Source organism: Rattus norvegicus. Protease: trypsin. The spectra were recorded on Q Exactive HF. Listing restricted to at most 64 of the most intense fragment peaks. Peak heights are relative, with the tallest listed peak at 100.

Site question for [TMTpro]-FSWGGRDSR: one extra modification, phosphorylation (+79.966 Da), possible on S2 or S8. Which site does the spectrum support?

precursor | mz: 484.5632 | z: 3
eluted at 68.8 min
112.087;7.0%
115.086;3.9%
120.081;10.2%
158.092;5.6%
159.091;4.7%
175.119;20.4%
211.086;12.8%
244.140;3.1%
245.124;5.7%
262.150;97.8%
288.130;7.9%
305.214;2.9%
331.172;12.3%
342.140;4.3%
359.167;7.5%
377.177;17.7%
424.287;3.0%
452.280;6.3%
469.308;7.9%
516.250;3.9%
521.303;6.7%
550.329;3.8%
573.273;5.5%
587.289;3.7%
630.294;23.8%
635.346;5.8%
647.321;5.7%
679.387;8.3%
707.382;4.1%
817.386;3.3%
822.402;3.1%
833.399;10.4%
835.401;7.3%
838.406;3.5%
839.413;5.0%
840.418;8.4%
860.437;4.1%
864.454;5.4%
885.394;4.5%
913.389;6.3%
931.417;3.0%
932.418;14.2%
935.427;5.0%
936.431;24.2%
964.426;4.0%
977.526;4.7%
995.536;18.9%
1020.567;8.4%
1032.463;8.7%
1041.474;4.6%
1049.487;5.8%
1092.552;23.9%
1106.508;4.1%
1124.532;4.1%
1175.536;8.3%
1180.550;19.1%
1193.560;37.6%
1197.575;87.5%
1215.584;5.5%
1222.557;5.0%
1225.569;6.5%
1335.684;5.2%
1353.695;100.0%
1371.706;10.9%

The modification lies on S2, hence [TMTpro]-FS[Phospho]WGGRDSR. y2 at 262.150, y3 at 377.177 and y7 at 833.399: consistent with S2, not with S8.

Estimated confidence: 99%
Ion assignments:
  175.119 y1
  262.150 y2
  377.177 y3
  647.321 y6
  833.399 y7
  452.280 b1
  158.092 y1-NH3
  244.140 y2-H2O
  245.124 y2-NH3
  359.167 y3-H2O
  516.250 y4-NH3
  573.273 y5-NH3
  630.294 y6-NH3
  521.303 b2-H3PO4
  707.382 b3-H3PO4
  977.526 b6-H3PO4
  1092.552 b7-H3PO4
  424.287 a1
  112.087 imm. R-NH3
  120.081 imm. F
  159.091 imm. W
  305.214 tag ion